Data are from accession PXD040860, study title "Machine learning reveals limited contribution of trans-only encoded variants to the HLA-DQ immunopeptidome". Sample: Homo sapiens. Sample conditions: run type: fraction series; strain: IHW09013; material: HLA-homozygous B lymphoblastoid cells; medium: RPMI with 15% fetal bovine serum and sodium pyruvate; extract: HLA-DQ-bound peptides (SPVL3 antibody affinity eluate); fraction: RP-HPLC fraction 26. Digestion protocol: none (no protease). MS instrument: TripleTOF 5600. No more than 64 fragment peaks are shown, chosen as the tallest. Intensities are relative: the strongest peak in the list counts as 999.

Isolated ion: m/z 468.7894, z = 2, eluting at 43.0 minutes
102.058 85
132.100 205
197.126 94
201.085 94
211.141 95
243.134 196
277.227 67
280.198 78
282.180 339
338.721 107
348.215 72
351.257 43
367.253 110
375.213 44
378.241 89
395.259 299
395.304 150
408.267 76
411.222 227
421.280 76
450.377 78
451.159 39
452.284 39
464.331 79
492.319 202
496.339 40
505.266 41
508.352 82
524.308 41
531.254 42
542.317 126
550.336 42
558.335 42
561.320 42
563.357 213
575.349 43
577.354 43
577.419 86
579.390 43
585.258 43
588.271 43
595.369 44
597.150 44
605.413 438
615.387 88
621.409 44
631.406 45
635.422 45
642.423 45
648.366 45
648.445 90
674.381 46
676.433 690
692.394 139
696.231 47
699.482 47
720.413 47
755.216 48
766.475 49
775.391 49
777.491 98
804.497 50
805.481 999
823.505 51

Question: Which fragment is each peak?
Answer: y1 at 132.10 | y5 at 542.32 | y8 at 823.51 | b2 at 211.14 | b3 at 282.18 | b4 at 395.26 | b5 at 492.32 | b6 at 605.41 | b7 at 676.43 | b8 at 805.48 | y2-H2O at 243.13 | y5-H2O at 524.31 | a7 at 648.45 | a8 at 777.49 | int AE at 201.09 | int PLAE at 411.22 | int PALPLA at 563.36

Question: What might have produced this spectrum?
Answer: {"LPALPLAEL": "99%"}